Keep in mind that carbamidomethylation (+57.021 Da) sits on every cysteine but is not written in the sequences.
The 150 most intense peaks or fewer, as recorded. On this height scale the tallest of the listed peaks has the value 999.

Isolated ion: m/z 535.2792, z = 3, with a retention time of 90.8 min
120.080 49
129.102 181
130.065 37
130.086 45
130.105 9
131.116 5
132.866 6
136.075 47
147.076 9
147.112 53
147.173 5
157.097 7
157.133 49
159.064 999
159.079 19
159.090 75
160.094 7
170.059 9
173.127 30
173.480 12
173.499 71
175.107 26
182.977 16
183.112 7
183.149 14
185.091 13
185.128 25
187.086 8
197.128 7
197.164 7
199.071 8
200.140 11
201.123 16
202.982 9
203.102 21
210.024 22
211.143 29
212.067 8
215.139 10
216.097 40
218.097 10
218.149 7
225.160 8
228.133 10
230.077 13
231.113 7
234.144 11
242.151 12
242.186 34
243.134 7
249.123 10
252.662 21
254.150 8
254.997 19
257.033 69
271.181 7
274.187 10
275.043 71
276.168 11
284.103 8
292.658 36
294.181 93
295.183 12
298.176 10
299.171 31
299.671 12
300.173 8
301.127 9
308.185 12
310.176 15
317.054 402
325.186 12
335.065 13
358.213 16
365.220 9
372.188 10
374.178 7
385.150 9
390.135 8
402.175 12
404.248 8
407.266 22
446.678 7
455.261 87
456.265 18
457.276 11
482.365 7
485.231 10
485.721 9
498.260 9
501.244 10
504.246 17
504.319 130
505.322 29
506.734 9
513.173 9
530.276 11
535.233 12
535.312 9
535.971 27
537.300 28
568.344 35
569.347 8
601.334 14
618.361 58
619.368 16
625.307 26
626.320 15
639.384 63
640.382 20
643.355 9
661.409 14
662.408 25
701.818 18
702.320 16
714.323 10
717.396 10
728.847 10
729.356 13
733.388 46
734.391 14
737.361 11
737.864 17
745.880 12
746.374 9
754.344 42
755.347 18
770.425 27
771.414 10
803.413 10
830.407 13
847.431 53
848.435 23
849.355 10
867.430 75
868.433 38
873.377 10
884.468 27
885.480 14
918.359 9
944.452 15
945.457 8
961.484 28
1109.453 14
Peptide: LKSQWNNDNPLFK (very strong)
Modifications: none
Elemental formula: C73H110N20O21
Monoisotopic mass: 1602.8154 Da
Mass error: +0.2 ppm
Bond coverage: 11 of 12
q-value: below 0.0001
Protein: Integrin beta-2 (Itgb2, P11835)
Precursor neutral mass: 1602.816 Da
Stretches of unproven order: S3-Q4
Assigned peaks:
  120.080 F immonium
  129.102 y1-H2O
  130.086 y1-NH3
  130.105 y1-H2O+i
  147.112 y1
  159.090 W immonium
  160.094 W immonium+i
  225.160 b2-NH3
  242.186 b2
  252.662 y4²⁺
  276.168 y2-H2O
  294.181 y2
  295.183 y2+i
  325.186 NPL internal
  358.213 PLF internal
  402.175 SQW internal
  407.266 y3
  457.276 b4
  504.319 y4
  505.322 y4+i
  530.276 KSQW internal
  601.334 y5-NH3
  618.361 y5
  619.368 y5+i
  643.355 b5
  729.356 b12²⁺
  733.388 y6
  734.391 y6+i
  737.361 y12-NH3²⁺
  737.864 y12-NH3²⁺+i
  745.880 y12²⁺
  830.407 y7-NH3
  847.431 y7
  848.435 y7+i
  944.452 y8-NH3
  945.457 y8-NH3+i
  961.484 y8

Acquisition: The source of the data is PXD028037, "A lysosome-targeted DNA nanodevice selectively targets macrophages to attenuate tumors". Species sampled: Mus musculus. Proteins were cut into peptides with trypsin. Note that the data were acquired on Orbitrap Fusion Lumos with HCD fragmentation.